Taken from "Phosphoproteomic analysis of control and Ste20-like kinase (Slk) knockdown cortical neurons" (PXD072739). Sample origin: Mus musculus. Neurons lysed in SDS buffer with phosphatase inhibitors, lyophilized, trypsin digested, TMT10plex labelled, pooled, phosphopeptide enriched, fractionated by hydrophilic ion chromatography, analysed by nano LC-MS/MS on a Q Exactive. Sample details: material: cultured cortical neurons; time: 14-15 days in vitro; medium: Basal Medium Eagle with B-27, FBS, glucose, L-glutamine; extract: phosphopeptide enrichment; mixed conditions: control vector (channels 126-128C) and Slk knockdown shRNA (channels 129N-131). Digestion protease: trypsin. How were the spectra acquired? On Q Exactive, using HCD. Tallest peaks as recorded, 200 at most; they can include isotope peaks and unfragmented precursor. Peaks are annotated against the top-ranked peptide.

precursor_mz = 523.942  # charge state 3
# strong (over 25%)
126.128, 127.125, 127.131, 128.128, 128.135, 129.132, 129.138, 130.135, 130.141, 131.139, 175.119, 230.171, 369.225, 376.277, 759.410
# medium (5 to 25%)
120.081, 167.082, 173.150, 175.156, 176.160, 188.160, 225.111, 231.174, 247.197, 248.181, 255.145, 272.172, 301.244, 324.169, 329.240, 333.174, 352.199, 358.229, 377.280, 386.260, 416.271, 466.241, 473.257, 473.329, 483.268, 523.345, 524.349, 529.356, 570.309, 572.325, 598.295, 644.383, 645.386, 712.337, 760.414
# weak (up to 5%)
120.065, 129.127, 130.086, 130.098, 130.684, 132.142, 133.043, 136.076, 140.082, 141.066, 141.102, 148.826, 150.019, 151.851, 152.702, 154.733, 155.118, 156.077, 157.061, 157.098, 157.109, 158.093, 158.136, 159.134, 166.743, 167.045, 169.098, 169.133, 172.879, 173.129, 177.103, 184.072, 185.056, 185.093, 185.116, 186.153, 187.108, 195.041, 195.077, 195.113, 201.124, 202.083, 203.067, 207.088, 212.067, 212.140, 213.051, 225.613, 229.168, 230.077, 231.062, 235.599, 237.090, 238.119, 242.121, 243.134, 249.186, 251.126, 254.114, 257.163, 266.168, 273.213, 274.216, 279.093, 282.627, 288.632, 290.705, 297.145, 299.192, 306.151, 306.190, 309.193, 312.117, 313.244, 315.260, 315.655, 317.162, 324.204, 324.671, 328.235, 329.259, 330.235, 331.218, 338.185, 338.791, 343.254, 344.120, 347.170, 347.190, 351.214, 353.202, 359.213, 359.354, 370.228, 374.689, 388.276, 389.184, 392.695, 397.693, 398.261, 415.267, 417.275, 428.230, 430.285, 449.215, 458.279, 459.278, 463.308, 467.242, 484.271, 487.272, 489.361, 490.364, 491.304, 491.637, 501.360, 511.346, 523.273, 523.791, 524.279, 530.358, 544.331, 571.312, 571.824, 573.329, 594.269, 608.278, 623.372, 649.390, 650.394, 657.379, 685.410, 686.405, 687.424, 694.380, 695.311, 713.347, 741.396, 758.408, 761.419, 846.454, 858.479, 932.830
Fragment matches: reporter ion 126.128 | reporter ion 127.125 | reporter ion 127.131 | reporter ion 128.128 | reporter ion 128.135 | reporter ion 129.127 | reporter ion 129.132 | reporter ion 129.138 | reporter ion 130.135 | reporter ion 130.141 | reporter ion 131.139 | reporter ion iso1 132.142 | y1-H2O 157.109 | y1-NH3 158.093 | SL-CO internal 173.129 | y1 175.119 | y3 2+ 185.116 | PP internal 195.113 | SL internal 201.124 | ND-CO internal 202.083 | DD-CO internal 203.067 | ND internal 230.077 | intact tag 230.171 | DD internal 231.062 | intact tag iso1 231.174 | y2-NH3 255.145 | y2 272.172 | a1 301.244 | b1 329.240 | NDN internal 344.120 | y3-H2O 351.214 | y3-NH3 352.199 | y3-NH3 iso1 353.202 | y3 369.225 | y3 iso1 370.228 | a2 388.276 | y7-NH3 2+ 397.693 | b2-H2O 398.261 | b2 416.271 | b2 iso1 417.275 | y4-NH3 466.241 | y4-NH3 iso1 467.242 | y4 483.268 | y4 iso1 484.271 | a3 501.360 | b3-H2O 511.346 | b3 529.356 | b3 iso1 530.358 | y5 598.295 | b4 644.383 | b4 iso1 645.386 | y6-NH3 695.311 | y6 712.337 | y6 iso1 713.347 | b5-H2O 741.396 | b5 759.410 | b5 iso1 760.414 | b5 iso2 761.419 | b6 858.479
Hits: {"[TMT6plex]-VSLDDVNDNPPR": 0.99}
Monoisotopic mass: 1568.7997 Da
Explained intensity: 66%
Cleavages seen: 11 of 11
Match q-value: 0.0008
Source protein: FAT atypical cadherin 1 (Fat1, A0A1L1SQU7)
Position in protein: 916-927
Taxon: Mus musculus
Measured neutral mass: 1568.804 Da
Order taken from the database: none